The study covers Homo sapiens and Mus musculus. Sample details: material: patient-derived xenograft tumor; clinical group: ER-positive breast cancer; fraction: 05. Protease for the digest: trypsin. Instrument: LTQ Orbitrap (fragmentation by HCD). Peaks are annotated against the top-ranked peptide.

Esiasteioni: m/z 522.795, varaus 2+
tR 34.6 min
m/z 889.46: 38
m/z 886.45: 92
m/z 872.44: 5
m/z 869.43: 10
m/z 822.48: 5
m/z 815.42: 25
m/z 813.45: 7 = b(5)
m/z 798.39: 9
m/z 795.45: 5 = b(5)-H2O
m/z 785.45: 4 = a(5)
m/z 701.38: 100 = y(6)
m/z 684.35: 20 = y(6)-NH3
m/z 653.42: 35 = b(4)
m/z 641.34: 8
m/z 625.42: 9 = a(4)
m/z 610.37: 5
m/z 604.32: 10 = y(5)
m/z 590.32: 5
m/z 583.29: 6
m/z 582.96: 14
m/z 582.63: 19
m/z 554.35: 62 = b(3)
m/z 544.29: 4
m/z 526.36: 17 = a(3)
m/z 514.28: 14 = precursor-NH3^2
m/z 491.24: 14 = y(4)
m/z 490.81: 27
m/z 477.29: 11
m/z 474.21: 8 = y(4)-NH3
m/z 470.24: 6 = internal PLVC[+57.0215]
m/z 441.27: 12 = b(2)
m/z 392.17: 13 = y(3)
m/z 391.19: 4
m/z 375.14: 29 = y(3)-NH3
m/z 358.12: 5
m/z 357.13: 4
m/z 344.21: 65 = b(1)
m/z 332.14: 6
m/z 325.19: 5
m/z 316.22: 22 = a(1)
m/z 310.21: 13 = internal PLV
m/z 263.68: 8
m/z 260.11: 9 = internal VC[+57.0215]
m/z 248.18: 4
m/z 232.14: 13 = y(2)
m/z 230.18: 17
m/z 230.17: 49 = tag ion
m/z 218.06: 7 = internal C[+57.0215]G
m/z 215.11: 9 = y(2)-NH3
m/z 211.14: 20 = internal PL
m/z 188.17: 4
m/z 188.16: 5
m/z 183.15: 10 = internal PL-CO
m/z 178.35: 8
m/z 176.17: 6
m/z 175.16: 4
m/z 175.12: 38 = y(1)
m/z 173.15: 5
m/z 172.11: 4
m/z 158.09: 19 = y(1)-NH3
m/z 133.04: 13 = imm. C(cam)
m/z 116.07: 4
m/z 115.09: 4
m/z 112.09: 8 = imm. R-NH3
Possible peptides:
1) [+229.1629]-NPLVC[+57.0215]GR, probability 99%
Modified residues: a TMT 6/10/11-plex tag on the N-terminus and carbamidomethylation on C5
Formula: C41[13C]4H78N13[15N]O12S
Calculated monoisotopic mass: 1043.5749 Da
Share of listed intensity explained: 64%
Bonds covered: 6 of 6
Organism: Mus musculus
Observed mass: 1043.575 Da